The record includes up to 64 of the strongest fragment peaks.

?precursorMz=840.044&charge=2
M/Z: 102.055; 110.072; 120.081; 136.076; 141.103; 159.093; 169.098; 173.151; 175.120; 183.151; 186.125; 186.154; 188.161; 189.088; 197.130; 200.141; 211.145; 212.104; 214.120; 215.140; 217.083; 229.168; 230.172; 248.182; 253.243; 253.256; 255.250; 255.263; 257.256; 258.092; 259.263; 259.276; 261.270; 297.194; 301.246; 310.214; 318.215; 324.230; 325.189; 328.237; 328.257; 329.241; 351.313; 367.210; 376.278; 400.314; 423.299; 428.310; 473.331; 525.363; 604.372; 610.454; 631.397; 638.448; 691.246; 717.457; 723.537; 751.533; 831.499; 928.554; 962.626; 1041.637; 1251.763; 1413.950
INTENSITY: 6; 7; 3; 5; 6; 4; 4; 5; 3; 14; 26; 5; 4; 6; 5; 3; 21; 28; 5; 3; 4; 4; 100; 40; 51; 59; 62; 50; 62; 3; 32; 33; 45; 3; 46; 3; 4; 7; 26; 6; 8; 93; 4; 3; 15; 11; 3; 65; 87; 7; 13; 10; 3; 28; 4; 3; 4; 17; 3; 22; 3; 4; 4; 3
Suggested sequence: [TMT6plex]-VVPILPNLMPK[TMT6plex]
Probability correct: 99%
Chemical formula: C74[13C]8H141N15[15N]2O17S
Calculated mass: 1678.0621 Da
Share of listed intensity explained: 47%
Backbone bonds with an ion: 10 of 10
Precursor neutral mass: 1678.073 Da
Order not fixed by the main ion series: none
Fragment annotation: tag ion (230.172); a(1) (301.246); internal VPI (310.214); internal PIL (324.230); internal LPN (325.189); b(1) (329.241); y(1) (376.278); a(2) (400.314); internal VPIL (423.299); b(2) (428.310); y(2) (473.331); b(3) (525.363); y(3) (604.372); a(4) (610.454); b(4) (638.448); y(4) (717.457); a(5) (723.537); b(5) (751.533); y(5) (831.499); y(6) (928.554); b(7) (962.626); y(7) (1041.637)

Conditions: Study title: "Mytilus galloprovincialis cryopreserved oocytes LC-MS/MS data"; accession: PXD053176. The origin of the sample is Mytilus galloprovincialis. Sample conditions: material: oocytes; multiplexed conditions: seawater control, DMSO 1.5 M, ethylene glycol 1.5 M, each cryoprotectant with flash freezing or monitored slow freezing; fraction: 8. Digested with trypsin. These spectra were measured on LTQ Orbitrap Elite.